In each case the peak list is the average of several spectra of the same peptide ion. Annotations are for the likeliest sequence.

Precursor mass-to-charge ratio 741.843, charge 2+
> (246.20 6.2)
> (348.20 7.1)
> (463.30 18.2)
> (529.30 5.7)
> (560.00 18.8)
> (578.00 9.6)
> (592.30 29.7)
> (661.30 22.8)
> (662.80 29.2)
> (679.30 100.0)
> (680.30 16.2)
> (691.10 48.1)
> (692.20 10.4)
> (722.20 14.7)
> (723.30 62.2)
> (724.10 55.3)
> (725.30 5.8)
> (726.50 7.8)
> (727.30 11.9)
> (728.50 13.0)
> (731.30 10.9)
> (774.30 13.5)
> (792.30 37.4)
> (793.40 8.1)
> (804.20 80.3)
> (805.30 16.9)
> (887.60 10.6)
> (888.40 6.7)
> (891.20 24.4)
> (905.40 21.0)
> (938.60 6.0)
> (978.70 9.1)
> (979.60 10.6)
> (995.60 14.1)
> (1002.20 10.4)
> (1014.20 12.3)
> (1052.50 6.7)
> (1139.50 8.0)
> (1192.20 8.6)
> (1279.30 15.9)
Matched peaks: 348.20 is y4; 463.30 is y5; 560.00 is b5-H2O; 578.00 is b5; 592.30 is y6; 661.30 is y7-H2O or y13-H2O²⁺; 679.30 is y7; 680.30 is y7+i; 691.10 is b6; 692.20 is b6+i; 774.30 is y8-H2O; 792.30 is y8; 793.40 is y8+i; 804.20 is b7; 805.30 is b7+i; 891.20 is b8; 905.40 is y9; 1052.50 is y10; 1139.50 is y11; 1279.30 is b12
Best hit: C[+39.9949]TVSFLLSEDGSGK (0.99)
Modifications: cyclised carbamidomethylation on C1 | From protein: Hexokinase-1 (Hk1, P05708) | Order taken from the database: C1-V3, G11-S12, G13-K14

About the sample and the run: The sample originates from Rattus norvegicus. Fragmented using CID. Fragments were measured at unit resolution, so match them within 0.5 m/z.